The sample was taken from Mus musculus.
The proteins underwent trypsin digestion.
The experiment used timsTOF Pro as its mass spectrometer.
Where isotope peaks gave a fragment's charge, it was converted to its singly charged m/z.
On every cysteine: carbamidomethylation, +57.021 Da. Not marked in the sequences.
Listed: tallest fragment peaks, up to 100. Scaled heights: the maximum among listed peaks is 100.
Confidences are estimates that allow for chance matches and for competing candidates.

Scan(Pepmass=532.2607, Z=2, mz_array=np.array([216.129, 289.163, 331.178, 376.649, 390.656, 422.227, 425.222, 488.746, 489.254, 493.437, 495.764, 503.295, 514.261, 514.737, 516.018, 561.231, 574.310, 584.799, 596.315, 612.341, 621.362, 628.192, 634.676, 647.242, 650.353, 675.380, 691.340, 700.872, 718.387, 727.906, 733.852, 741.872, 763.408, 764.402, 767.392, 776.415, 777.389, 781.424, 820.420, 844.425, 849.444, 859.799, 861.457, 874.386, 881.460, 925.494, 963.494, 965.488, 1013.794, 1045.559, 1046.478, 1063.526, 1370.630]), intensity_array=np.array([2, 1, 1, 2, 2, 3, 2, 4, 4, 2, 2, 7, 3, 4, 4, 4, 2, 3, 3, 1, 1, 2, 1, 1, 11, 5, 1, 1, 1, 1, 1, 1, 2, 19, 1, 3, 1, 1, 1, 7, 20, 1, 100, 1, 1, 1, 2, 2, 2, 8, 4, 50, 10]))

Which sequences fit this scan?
{"SDPNFK[+86.0368]NR": 0.90}

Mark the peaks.
y2 at 289.163; y7 2+ at 488.746; y3 at 503.295; b5 at 561.231; y4 at 650.353; y5 at 764.402; y6-NH3 at 844.425; y6 at 861.457

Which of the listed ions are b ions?
b5.

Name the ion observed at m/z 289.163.
The m/z 289.163 peak is y2, meaning the last 2 residues (NR), charge 1+.

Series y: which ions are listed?
y2, y3, y4, y5, y6 and y7.

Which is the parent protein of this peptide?
Mitochondrial import receptor subunit TOM20 homolog (Tomm20, Q9DCC8), residues 30 to 37.